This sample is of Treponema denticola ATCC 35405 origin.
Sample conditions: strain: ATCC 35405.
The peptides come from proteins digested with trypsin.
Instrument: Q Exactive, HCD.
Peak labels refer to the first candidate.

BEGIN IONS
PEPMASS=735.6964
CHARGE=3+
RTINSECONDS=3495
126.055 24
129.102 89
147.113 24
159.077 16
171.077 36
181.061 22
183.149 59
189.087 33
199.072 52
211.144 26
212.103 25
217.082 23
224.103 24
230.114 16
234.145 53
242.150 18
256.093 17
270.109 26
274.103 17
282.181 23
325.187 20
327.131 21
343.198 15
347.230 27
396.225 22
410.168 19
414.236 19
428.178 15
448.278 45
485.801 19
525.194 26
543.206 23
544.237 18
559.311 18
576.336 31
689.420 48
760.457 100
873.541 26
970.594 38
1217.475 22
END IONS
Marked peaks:
147.113: y1
234.145: y2
347.230: y3
448.278: y4
576.336: y5
689.420: y6
760.457: y7
873.541: y8
970.594: y9
485.801: y9++
217.082: b2
129.102: y1-H2O
559.311: y5-NH3
199.072: b2-H2O
270.109: b3-H2O
327.131: b4-H2O
428.178: b5-H2O
543.206: b6-H2O
1217.475: b12-H2O
189.087: a2
159.077: internal-SA
183.149: internal-PL-CO
211.144: internal-PL
212.103: internal-NP
230.114: internal-QT
242.150: internal-LQ
256.093: internal-GTD-H2O
274.103: internal-GTD
282.181: internal-PLA
325.187: internal-NPL
343.198: internal-LQT
396.225: internal-NPLA
414.236: internal-ALQT
Proposed sequence: ESAGTDMKEN(+0.98)GNPLALQTLSK
P(correct): 75%
Other contenders: ESAGTDMKENGN(+0.98)PLALQTLSK - 15%
The doubt is over which residue is modified.
Taxon: Treponema denticola